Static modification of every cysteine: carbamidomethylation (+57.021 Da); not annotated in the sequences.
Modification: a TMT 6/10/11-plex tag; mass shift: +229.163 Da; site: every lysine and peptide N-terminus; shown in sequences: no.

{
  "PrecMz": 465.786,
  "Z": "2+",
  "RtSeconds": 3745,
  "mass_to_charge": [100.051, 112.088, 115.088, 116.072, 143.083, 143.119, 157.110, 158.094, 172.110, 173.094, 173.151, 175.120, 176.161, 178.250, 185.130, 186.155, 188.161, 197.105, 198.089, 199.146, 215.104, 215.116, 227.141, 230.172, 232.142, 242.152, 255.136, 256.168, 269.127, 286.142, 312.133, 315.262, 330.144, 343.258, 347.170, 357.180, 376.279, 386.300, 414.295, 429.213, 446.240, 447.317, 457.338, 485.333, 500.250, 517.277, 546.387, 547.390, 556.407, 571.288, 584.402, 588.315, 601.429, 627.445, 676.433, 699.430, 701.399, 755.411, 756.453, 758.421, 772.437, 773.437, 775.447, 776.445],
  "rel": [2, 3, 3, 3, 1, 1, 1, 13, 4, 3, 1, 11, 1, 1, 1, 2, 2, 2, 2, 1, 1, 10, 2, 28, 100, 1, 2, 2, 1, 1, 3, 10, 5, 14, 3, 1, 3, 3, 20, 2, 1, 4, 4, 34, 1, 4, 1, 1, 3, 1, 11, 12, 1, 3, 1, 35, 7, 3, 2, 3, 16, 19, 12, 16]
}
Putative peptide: LAAVDGR, very high
Molecular formula: C37[13C]4H72N11[15N]O12
Monoisotopic mass: 929.5497 Da
Bond coverage: 6 of 6
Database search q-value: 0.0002
From protein: Single-stranded DNA-binding protein (Dhaf_4935, B8G0J3)
Position in protein: 70-76
Protein's organism: Desulfitobacterium hafniense
Observed mass: 929.557 Da
Order taken from the database: none
Assignments: immonium R-NH3 (112.088); internal AA-CO (115.088); internal AA (143.083); y1-H2O (157.110); y1-NH3 (158.094); y1 (175.120); internal VD (215.104); y2-NH3 (215.116); whole tag (230.172); y2 (232.142); internal AAV (242.152); internal AVD (286.142); a1 (315.262); y3-NH3 (330.144); b1 (343.258); y3 (347.170); internal AAVD (357.180); a2 (386.300); b2 (414.295); y4-NH3 (429.213); y4 (446.240); a3 (457.338); b3 (485.333); y5-NH3 (500.250); y5 (517.277); a4 (556.407); y6-NH3 (571.288); b4 (584.402); y6 (588.315); b5 (699.430); b6 (756.453)

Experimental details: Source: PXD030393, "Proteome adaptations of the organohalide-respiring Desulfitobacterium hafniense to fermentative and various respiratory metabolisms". organism=Desulfitobacterium hafniense DCB-2. Experimental condition: strain: DCB-2; material: cells; extract: OFF-Gel peptide fraction; fraction: 01. The digesting enzyme was trypsin. Instrument and fragmentation method: Orbitrap Fusion Lumos, HCD.